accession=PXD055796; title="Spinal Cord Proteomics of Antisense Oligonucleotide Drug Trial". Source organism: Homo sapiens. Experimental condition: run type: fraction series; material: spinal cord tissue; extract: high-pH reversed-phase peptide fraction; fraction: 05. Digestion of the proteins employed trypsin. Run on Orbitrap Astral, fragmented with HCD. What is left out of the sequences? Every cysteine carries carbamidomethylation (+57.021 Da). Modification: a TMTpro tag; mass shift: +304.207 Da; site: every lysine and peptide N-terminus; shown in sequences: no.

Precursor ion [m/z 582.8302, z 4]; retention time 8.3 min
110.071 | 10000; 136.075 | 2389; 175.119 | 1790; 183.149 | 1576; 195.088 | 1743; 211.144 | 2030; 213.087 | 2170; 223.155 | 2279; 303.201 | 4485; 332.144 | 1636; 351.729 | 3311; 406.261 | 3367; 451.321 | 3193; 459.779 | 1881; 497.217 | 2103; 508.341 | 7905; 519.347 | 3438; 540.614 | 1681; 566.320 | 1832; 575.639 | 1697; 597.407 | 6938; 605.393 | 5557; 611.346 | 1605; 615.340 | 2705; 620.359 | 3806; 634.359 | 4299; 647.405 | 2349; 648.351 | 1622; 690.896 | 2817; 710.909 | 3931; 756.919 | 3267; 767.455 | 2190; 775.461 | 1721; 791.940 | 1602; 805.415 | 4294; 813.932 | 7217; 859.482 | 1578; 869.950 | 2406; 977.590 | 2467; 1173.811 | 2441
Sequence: TLQQQINHIMDPPGK
Reliability: 0.99
PTMs: only the fixed ones; Error: +0.0 ppm; Matched intensity: 54%; Species: Homo sapiens; Precursor neutral mass: 2327.292 Da; Residues the ladder does not order: Q5-H8, M10-D11
Assignments:
m/z 110.071: imm(H)
m/z 213.087: int DP
m/z 303.201: y3(2+)
m/z 351.729: y4(2+)
m/z 406.261: b1
m/z 451.321: y1
m/z 497.217: int HIMD
m/z 508.341: y2
m/z 519.347: b2
m/z 605.393: y3
m/z 634.359: b8(2+)
m/z 647.405: b3
m/z 690.896: b9(2+)
m/z 775.461: b4
m/z 805.415: b11-NH3(2+)
m/z 813.932: b11(2+)